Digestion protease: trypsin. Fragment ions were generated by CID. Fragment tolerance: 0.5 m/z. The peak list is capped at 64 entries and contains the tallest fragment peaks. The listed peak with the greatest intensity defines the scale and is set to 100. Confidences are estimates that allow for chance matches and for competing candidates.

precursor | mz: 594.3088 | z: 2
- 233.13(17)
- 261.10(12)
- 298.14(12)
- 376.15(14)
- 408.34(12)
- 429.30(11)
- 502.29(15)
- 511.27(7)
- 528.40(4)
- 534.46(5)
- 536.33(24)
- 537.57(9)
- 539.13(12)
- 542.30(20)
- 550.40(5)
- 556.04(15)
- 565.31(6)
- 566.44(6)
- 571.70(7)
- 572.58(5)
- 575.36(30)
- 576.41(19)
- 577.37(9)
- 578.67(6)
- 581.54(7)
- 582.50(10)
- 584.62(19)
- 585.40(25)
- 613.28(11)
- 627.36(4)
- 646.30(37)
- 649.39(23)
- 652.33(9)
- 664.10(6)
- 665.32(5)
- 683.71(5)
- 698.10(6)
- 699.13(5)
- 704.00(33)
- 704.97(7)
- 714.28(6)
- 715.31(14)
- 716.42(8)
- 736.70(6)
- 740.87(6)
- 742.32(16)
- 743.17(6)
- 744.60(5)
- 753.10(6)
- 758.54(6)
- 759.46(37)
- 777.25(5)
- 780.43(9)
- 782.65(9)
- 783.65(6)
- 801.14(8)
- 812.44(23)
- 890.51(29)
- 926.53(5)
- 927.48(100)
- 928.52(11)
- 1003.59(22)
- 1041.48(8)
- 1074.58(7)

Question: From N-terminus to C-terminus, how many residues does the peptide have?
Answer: 9 residues long.

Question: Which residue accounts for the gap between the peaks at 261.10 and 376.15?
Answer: The gap is 115.05, which matches aspartate (D), residue mass 115.03.

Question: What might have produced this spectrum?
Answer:
#1 LFDYLQNFK (99%)

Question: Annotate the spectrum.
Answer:
| m/z | ion |
|---|---|
| 408.34 | y3 |
| 536.33 | y4 |
| 649.39 | y5 |
| 812.44 | y6 |
| 927.48 | y7 |
| 1074.58 | y8 |
| 261.10 | b2 |
| 376.15 | b3 |
| 539.13 | b4 |
| 652.33 | b5 |
| 780.43 | b6 |
| 1041.48 | b8 |
| 233.13 | a2 |
| 511.27 | a4 |
| 585.40 | precursor-H2O(2+) |
| 928.52 | y7 isotope |